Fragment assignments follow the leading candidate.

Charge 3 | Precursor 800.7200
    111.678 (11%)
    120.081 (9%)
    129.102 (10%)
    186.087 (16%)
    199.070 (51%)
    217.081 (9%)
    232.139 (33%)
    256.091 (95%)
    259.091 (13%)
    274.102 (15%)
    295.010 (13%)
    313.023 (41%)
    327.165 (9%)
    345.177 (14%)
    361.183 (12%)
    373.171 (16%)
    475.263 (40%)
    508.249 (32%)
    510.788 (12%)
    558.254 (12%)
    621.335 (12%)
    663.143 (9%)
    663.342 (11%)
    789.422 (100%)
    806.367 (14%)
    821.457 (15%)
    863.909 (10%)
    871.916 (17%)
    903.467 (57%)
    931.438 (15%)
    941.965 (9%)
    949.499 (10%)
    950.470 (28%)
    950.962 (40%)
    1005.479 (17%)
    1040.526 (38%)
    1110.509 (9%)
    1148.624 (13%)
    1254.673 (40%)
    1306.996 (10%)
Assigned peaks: 232.14 is y2, 361.18 is y3, 508.25 is y4, 621.34 is y5, 789.42 is y7, 903.47 is y8, 1040.53 is y9, 871.92 is y16(2+), 217.08 is b2, 274.10 is b3, 373.17 is b4, 558.25 is b6, 1005.48 is y19-NH3(2+), 199.07 is b2-H2O, 256.09 is b3-H2O, 345.18 is a4, 186.09 is int QG, 120.08 is imm F
Call: DTGVQGVMSAEGNLHNPALFEGR at M+1 (confidence 90%)
Protein's organism: Homo sapiens; Order taken from the database: D1-T2, Q5-G6, M8-L14, P17-A18, G22-R23

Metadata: The material is from Homo sapiens. The peptides result from digestion with trypsin. Tandem mass spectra were obtained by HCD.